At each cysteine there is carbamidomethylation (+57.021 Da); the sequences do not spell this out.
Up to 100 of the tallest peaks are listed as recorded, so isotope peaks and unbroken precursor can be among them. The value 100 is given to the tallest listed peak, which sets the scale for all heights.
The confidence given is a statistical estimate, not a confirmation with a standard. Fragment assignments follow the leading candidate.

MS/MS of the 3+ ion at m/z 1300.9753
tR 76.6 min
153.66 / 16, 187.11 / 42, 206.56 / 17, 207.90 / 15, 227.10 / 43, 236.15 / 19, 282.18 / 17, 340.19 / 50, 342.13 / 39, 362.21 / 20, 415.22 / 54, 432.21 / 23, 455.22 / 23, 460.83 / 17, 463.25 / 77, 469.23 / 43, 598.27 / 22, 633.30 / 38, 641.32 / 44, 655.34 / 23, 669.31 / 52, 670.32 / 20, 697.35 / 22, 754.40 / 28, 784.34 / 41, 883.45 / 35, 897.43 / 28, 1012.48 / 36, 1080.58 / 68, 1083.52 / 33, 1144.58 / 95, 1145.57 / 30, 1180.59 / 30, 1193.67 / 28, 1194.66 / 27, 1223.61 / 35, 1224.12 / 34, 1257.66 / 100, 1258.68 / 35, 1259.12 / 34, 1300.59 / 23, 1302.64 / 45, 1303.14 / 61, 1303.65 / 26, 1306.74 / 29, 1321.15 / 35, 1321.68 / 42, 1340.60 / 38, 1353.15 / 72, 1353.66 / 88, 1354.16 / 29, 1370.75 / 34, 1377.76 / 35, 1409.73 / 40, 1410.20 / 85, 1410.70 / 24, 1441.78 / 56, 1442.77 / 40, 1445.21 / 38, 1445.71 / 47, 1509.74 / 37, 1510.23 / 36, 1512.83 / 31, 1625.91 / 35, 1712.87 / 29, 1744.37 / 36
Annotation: [(362.21, "y3 +NTK"), (463.25, "y4 +T"), (1144.58, "y10"), (1257.66, "y11 +L"), (1370.75, "y12 +I"), (1441.78, "y13 +A"), (1512.83, "y14 +A"), (1625.91, "y15 +L"), (1223.61, "y22 2+"), (1259.12, "y23 2+ +A"), (1302.64, "y24 2+ +S"), (1353.15, "y25 2+ +T"), (1445.21, "y27 2+ +AL"), (1509.74, "y28 2+ +E"), (187.11, "b2 +VS"), (415.22, "b4 +LD"), (641.32, "b6 +PE"), (754.40, "b7 +L"), (883.45, "b8 +E"), (1012.48, "b9 +E"), (1083.52, "b10 +A"), (1080.58, "y10-CH4SO"), (1193.67, "y11-CH4SO"), (1306.74, "y12-CH4SO"), (282.18, "b3-H2O"), (227.10, "internal PE"), (340.19, "internal PEL"), (342.13, "internal DPE"), (469.23, "internal PELE"), (598.27, "internal PELEE"), (669.31, "internal PELEEA"), (670.32, "internal PELEEA 13C"), (1194.66, "y11-CH4SO 13C"), (1224.12, "y22 2+ 13C"), (1303.14, "y24 2+ 13C"), (1303.65, "y24 2+ 13C2"), (1353.66, "y25 2+ 13C"), (1354.16, "y25 2+ 13C2"), (1442.77, "y13 13C"), (1445.71, "y27 2+ 13C")]
Matches: {"VSLDPELEEALTSASDTELCDLAAILGM[Oxidation]HNLITNTK": "firm"}
Mods: oxidation on M28
Precursor error: +0.5 ppm
Bonds covered: 19 of 35
Protein match: Tropomodulin-3 (TMOD3, Q9NYL9)
Precursor neutral mass: 3899.904 Da
Order not fixed by the main ion series: V1-S2, L3-D4, P5-E6, S15-D21, G27-I32, N34-K36

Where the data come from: The origin of the sample is Homo sapiens. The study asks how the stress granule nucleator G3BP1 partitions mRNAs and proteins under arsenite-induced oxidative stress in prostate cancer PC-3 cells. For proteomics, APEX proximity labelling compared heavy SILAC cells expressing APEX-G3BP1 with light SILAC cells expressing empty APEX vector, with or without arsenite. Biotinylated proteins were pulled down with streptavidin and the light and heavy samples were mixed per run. Sample details: strain: PC-3; material: cells; extract: streptavidin pull-down of APEX-biotinylated proteins; silac mix: light empty-vector APEX control and heavy APEX-G3BP1. Cleavage enzyme: trypsin. Spectra were acquired by HCD fragmentation; the instrument was Orbitrap Fusion Lumos.